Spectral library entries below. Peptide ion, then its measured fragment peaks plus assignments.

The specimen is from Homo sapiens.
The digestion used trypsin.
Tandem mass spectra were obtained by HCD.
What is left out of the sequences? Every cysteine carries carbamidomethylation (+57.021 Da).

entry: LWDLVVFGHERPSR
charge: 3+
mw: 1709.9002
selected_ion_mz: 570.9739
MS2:
120.081;58 = F immonium
123.081;11
129.102;16
130.065;16
132.081;40
136.076;14
141.102;194
147.113;18
159.092;56 = W immonium
169.133;50
173.129;17
175.119;51 = y_1
185.165;20 = int LV-CO
187.087;54
199.181;36
201.123;60 = int DL-CO
213.159;13 = int LV
215.138;11
217.137;74
225.019;13
227.175;10
229.118;37 = int DL
233.165;15
251.148;11
260.107;10
271.025;39
272.175;142 = a_2
285.086;20
300.170;81 = b_2
302.113;56 = int WD
328.185;53 = int DLV
356.192;35
359.205;16 = y_3
364.235;11
373.188;38
391.203;12 = y_6^2
405.013;11
411.710;11
415.196;145 = b_3
419.717;18 = y_7^2
440.747;44
471.200;11 = int FGHE
471.356;11
485.239;12
493.248;84 = y_8^2
500.287;13 = a_4
515.306;12 = y_4
526.894;12
527.599;35
527.944;12
528.274;39 = b_4
534.275;15 = y_9-NH3^2
542.785;243 = y_9^2
548.317;34
553.259;45
553.391;23
556.308;15
573.395;14
583.807;32 = y_10-NH3^2
592.319;306 = y_10^2
607.714;19
639.344;12
648.758;17
648.861;370 = y_11^2
650.373;12
657.357;59
685.858;13
686.477;15
697.370;47 = y_12-H2O^2
697.863;96 = y_12-NH3^2
706.374;999 = y_12^2
722.318;13
770.436;52
778.402;14
791.390;12
799.413;184 = y_13^2
821.401;30 = y_7-NH3
838.430;17 = y_7
881.466;33
891.487;17
898.476;75
903.534;18
913.519;14
919.360;16
968.466;53 = y_8-NH3
985.492;13 = y_8
990.402;18
END
Certainty: high

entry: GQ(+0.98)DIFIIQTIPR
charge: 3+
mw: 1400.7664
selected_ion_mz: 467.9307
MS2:
111.117;14
120.081;247 = F immonium
120.089;13
124.040;49
129.066;41
129.103;17
130.050;11
131.118;17
136.076;19
141.066;201
158.093;16 = y_1-NH3
159.077;241 = a_2
169.061;48 = b_2-H2O
171.113;12
175.119;109 = y_1
186.088;61
187.071;239 = b_2
187.087;19
187.144;50 = int TI-CO
199.181;41 = int II-CO
201.123;271 = int DI-CO
212.103;33 = int QT-H2O
215.139;11 = int TI
227.176;18 = int II
229.118;175 = int DI
230.116;16 = int QT
233.165;238 = int IF-CO
242.149;60 = int IQ
250.987;180
255.145;225 = y_2-NH3
261.160;223 = int IF
272.172;409 = y_2
284.087;54 = b_3-H2O
289.673;14
298.680;167 = y_5-H2O^2
301.114;63
301.225;14
302.098;215 = b_3
307.686;12 = y_5^2
325.187;37 = int IQT-H2O
329.222;15
331.164;34
334.138;12
343.196;13 = int IQT
355.225;40 = y_6-H2O^2
364.227;13 = y_6^2
369.177;51
370.163;33
374.244;39 = int IFI
376.187;254 = int DIF
385.256;161 = y_3
386.204;12
387.188;73 = a_4
397.170;11 = b_4-H2O
404.147;11
414.199;17
415.183;136 = b_4
433.210;35
442.275;16
445.269;11
448.183;11
449.167;45
455.250;11
461.275;12
482.260;33
483.247;15
486.304;952 = y_4
487.223;14
489.272;81 = int DIFI
498.235;18
513.311;17
516.247;64
517.236;58
526.234;21
533.272;17
534.256;99 = a_5
544.244;66 = b_5-H2O
545.240;14
548.828;17
561.267;53
562.251;153 = b_5
579.327;39
596.352;233 = y_5-H2O
597.339;319 = y_5-NH3
614.362;999 = y_5
629.331;59
630.322;56
647.340;63 = a_6
657.330;60 = b_6-H2O
674.352;57
675.337;112 = b_6
692.406;42
709.436;141 = y_6-H2O
711.419;12
727.446;362 = y_6
822.516;43 = y_7-H2O
840.529;161 = y_7
969.581;18 = y_8-H2O
970.589;35
987.599;85 = y_8
END
Certainty: high

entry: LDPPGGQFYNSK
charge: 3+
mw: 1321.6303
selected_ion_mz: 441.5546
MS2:
110.072;51
120.074;50
120.082;963 = F immonium
129.067;103
129.103;394 = y_1-H2O
130.087;208 = y_1-NH3
131.082;159
136.077;999 = Y immonium
144.066;49
147.114;327 = y_1
155.082;60 = int PG
157.135;81
158.094;53
159.078;214
159.092;49
169.062;74
175.120;318
183.114;301
185.093;49
187.145;46
189.088;277
195.114;45 = int PP
198.090;46
198.120;233
199.073;63
201.125;438 = a_2
203.120;61
216.135;85 = y_2-H2O
217.083;97
223.096;97
229.118;347 = b_2
231.116;164
234.147;504 = y_2
241.067;66
251.123;64
252.137;337 = int PPG
270.136;59
278.116;168 = int YN
279.046;48
283.145;78 = int FY-CO
288.207;62
306.162;616
309.157;281 = int PPGG
311.140;69 = int FY
313.155;74
326.184;686
326.700;73
330.174;49 = y_3-H2O
331.164;224 = y_3-NH3
340.163;101 = int PGGQ
348.190;506 = y_3
362.221;175
371.242;49
385.260;58
386.263;71
397.739;65
402.246;57
406.188;179
409.224;80
418.223;156
421.189;89
425.265;101
433.262;70
437.220;220 = int PPGGQ
456.321;97
472.300;55
480.247;182 = b_5
490.288;83
490.725;80 = y_9-NH3^2
494.224;86 = y_4-NH3
499.243;256 = y_9^2
511.257;786 = y_4
529.252;56
537.270;230 = b_6
538.352;51
539.263;84 = y_10-NH3^2
547.271;167
547.775;386 = y_10^2
549.318;57
552.234;330
567.268;49
584.285;72 = int PPGGQF
601.330;59
602.336;72
612.348;245
614.333;63
652.391;95
658.324;762 = y_5
662.441;66
665.323;522 = b_7
712.365;62
723.428;219
767.369;54
769.359;203 = y_6-NH3
771.450;80
883.409;64 = y_8-NH3
900.427;212 = y_8
945.050;56
997.477;219 = y_9
1104.609;56
END
Certainty: high

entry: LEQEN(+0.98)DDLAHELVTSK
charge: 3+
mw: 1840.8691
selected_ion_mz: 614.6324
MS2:
101.072;321 = Q immonium
102.055;299 = E immonium
110.072;334 = H immonium
115.051;98
120.081;277
129.066;173
129.103;878 = y_1-H2O
130.086;314 = y_1-NH3
136.076;673
147.113;693 = y_1
157.061;86
173.129;243
185.056;122
195.077;40
197.129;40
201.124;82
202.083;233
212.103;41
213.088;91
215.139;999 = a_2
226.119;88
230.115;73
234.145;240 = y_2
240.098;206
241.083;127
243.134;578 = b_2
244.130;132
246.182;489
249.161;46
253.094;138
258.108;157
258.145;109
262.119;40
263.107;74
276.156;118
283.141;107
314.097;73
335.194;326 = y_3
336.120;86
346.089;84 = int N(+0.98)DD
361.211;133
361.647;306
370.653;44
371.192;71 = b_3
389.240;224
393.151;71
404.193;99
404.689;45
407.228;40 = y_7^2
411.162;108
434.261;83 = y_4
448.219;73
468.185;197
502.324;72
507.193;77
525.205;273
542.232;255
547.347;97 = y_5
556.801;127 = y_10^2
586.166;41
622.320;114
635.800;97
653.265;361
671.829;346 = y_12^2
676.395;136 = y_6
704.277;40
721.827;228
722.285;683
727.345;122 = y_13-H2O^2
736.345;146 = y_13^2
740.298;485
751.360;115
782.389;43
782.849;67
783.376;81
791.376;196 = y_14-H2O^2
791.867;545 = y_14-NH3^2
794.351;90
799.456;126
800.359;75
800.876;72
803.358;532
813.445;216 = y_7
835.365;105
853.377;90
855.348;89
855.902;40 = y_15-H2O^2
856.386;82 = y_15-NH3^2
866.388;185
884.487;158 = y_8
903.419;81
945.498;84
995.433;228
996.420;91
1008.454;116
1112.590;43 = y_10
1142.510;320
1143.490;95
1197.479;43
1360.523;112
END
Certainty: high